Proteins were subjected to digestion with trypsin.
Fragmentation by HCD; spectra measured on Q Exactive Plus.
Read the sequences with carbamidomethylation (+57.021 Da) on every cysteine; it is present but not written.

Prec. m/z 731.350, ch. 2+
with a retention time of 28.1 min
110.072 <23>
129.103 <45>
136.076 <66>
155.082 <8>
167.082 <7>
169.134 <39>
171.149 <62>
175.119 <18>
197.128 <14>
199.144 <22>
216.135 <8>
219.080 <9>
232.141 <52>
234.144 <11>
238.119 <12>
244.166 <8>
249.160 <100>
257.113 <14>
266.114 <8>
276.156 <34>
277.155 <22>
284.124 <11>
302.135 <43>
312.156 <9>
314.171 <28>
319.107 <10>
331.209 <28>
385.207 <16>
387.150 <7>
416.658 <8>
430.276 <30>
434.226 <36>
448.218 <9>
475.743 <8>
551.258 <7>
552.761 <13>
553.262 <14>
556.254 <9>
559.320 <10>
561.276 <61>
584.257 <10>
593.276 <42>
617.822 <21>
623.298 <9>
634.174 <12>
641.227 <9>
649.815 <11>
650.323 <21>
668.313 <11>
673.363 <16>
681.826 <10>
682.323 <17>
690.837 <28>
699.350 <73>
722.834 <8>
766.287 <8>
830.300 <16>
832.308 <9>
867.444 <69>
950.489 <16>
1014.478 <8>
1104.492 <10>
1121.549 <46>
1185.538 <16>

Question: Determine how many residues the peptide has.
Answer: The peptide is 13 residues long.

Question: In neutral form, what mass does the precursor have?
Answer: First m/z − 1.00728, then × 2: 1460.685 Da.

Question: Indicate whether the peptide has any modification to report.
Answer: Yes, report oxidation on M5.

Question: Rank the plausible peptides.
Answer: YIGNM[Oxidation]HGNEVVGR
Confidence: very high, 99%

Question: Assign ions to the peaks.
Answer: 175.119 [y1] | 232.141 [y2] | 331.209 [y3] | 430.276 [y4] | 559.320 [y5] | 673.363 [y6] | 867.444 [y8] | 434.226 [y8++] | 1014.478 [y9] | 1185.538 [y11] | 593.276 [y11++] | 649.815 [y12++] | 277.155 [b2] | 448.218 [b4] | 556.254 [y10-NH3++] | 1121.549 [y11-CH4SO] | 561.276 [y11-CH4SO++] | 617.822 [y12-CH4SO++] | 668.313 [b6-CH4SO] | 249.160 [a2] | 699.350 [p-CH4SO++] | 722.834 [p-NH3++] | 319.107 [int GNM[Oxidation]] | 385.207 [int EVVG] | 110.072 [Imm-H] | 136.076 [Imm-Y]

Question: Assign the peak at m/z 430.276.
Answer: Peak m/z 430.276 -> y4: the last 4 residues (VVGR), charge 1+.

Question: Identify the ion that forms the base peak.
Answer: That peak, m/z 249.160, is a2: the first 2 residues (YI), charge 1+, minus CO.